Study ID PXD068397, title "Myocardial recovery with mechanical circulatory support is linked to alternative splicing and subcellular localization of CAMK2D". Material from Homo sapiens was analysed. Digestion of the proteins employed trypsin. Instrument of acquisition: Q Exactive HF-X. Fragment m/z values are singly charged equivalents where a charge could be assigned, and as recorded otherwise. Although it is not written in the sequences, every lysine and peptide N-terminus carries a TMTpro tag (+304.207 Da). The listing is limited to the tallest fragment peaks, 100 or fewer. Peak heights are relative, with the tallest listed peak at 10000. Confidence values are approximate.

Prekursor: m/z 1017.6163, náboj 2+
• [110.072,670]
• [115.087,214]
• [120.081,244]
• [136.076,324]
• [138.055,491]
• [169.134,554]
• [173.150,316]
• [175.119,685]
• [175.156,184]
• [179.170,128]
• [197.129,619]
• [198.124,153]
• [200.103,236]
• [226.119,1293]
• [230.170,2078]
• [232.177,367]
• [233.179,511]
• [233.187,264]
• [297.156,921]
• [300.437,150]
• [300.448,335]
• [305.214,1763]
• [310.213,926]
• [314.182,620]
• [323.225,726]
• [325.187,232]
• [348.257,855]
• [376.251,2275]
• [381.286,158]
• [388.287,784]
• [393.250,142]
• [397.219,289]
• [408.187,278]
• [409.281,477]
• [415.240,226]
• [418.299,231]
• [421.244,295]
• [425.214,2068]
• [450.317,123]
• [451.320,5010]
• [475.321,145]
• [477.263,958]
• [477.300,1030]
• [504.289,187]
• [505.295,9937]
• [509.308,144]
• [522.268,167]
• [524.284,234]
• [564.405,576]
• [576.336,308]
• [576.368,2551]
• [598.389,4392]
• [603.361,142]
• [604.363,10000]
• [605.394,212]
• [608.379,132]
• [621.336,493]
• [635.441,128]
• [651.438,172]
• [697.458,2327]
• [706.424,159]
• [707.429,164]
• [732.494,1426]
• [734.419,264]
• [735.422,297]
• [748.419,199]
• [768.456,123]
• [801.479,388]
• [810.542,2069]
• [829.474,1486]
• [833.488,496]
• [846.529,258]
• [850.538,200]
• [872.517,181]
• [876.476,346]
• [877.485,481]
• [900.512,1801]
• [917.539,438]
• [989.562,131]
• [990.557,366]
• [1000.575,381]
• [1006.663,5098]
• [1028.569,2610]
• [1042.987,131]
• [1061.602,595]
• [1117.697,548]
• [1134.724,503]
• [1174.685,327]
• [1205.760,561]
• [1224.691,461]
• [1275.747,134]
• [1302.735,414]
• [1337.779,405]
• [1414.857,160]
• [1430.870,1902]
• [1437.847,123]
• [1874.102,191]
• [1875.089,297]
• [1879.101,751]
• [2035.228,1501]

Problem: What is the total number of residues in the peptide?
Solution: Its length is 13 residues.

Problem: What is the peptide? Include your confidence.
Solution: AEVPQAQPVLVFK
Estimated probability: 99%

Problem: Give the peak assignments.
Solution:
F immonium 120.081
internal VP-CO 169.134
internal VP 197.129
internal PQ-CO 198.124
internal QA 200.103
internal PQ 226.119
internal PQA 297.156
cleaved tag 305.214
internal PVL 310.213
internal VPQ 325.187
a1 348.257
b1 376.251
internal PVLV 409.281
internal PQAQ 425.214
y1 451.320
a2 477.300
b2 505.295
internal PQAQP 522.268
a3 576.368
y2 598.389
b3 604.363
internal PQAQPV 621.336
y3 697.458
y10-NH3++ 707.429
a5 801.479
y4 810.542
b5 829.474
a6 872.517
b6 900.512
a7 1000.575
y6 1006.663
b7 1028.569
y7-NH3 1117.697
y7 1134.724
y8 1205.760
b9 1224.691
b10 1337.779
y10 1430.870

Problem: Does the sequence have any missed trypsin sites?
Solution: Count: 0.

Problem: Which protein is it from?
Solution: Aspartate aminotransferase, cytoplasmic (GOT1, P17174), residues 8 to 20.